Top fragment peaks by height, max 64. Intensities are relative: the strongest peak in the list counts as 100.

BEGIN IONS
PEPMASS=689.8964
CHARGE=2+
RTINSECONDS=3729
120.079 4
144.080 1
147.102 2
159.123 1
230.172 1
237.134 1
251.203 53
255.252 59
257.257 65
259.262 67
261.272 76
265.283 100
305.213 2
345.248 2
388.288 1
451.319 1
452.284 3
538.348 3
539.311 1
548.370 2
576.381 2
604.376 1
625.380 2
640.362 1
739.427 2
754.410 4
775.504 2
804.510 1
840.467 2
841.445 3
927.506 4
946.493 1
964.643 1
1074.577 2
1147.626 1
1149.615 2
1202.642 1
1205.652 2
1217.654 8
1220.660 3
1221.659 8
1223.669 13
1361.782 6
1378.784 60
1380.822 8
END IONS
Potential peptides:
1. (+304.21)-FSTNSSK(+304.21) [90%]
Modified residues: a TMTpro tag on the N-terminus and a TMTpro tag on K7
Elemental formula: C48[13C]14H101N11[15N]4O19
Monoisotopic mass: 1377.7749 Da
Error: +2.4 ppm
Backbone bonds with an ion: 6 of 6
Residues whose order the peaks leave open: none
Peak identities: imm F (120.08), cleaved tag (305.21), y1 (451.32), b1 (452.28), y2 (538.35), b2 (539.31), y3 (625.38), b3 (640.36), y4 (739.43), b4 (754.41), y5 (840.47), b5 (841.45), y6 (927.51), precursor (1378.78)

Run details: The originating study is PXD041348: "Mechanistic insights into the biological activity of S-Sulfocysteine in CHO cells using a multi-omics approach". The sample derives from Cricetulus griseus. Experimental condition: run type: fraction series; strain: CHO-K1 GS; material: cells; extract: tryptic peptides, high pH reversed-phase fraction; fraction: fraction 4. Proteins were subjected to digestion with trypsin. Acquisition was done on timsTOF Pro.